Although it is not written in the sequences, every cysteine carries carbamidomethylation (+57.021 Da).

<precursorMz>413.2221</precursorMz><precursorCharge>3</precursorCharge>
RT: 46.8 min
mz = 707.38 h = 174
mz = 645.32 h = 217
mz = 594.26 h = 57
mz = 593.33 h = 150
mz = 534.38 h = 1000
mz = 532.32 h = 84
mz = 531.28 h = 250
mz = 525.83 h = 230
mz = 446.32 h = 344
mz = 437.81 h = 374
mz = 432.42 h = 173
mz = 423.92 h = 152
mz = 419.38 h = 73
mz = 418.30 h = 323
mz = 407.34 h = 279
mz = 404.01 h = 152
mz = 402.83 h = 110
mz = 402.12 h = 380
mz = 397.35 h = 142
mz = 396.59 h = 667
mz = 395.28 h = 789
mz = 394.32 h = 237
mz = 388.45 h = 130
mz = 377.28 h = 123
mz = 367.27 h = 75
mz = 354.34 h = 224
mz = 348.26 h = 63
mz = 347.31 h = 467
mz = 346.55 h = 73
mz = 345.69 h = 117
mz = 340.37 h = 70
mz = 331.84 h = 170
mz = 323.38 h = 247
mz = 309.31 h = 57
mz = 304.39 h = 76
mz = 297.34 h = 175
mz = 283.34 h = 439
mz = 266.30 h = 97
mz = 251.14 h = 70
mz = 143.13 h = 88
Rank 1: GIDHAVNLAAEK
Est. probability: 90%
Mods: none; Precursor mass error: -1.4 ppm; Matched intensity: 49%; Bonds covered: 6 of 11; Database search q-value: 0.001; Neutral mass: 1236.644 Da
Labelled peaks: y3 +AEK 347.31; y4 +A 418.30; y5 +L 531.28; y5(2+) 266.30; y6 +N 645.32; y6(2+) 323.38; y10(2+) 534.38; y11(3+) +I 394.32; b6 593.33; b6(2+) 297.34; b7 +N 707.38; b7(2+) 354.34; b9(2+) +LA 446.32; a2 143.13; precursor-18(3+) 407.34; y4 iso1 419.38; y5 iso1 532.32; b6 iso1 594.26

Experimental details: Material from Borreliella burgdorferi was analysed. Gradient profiling of Borrelia burgdorferi lysate on a glycerol gradient to find RNA-binding proteins that co-sediment with small RNAs and nascent mRNAs. Proteins in each gradient fraction of one lysate were identified by label-free LC-MS/MS; candidate proteins were then tested for RNA chaperone activity in vitro. Enzyme used for proteolysis: trypsin. Which instrument and fragmentation? LTQ Orbitrap Velos and CID. Fragment tolerance: 0.5 m/z.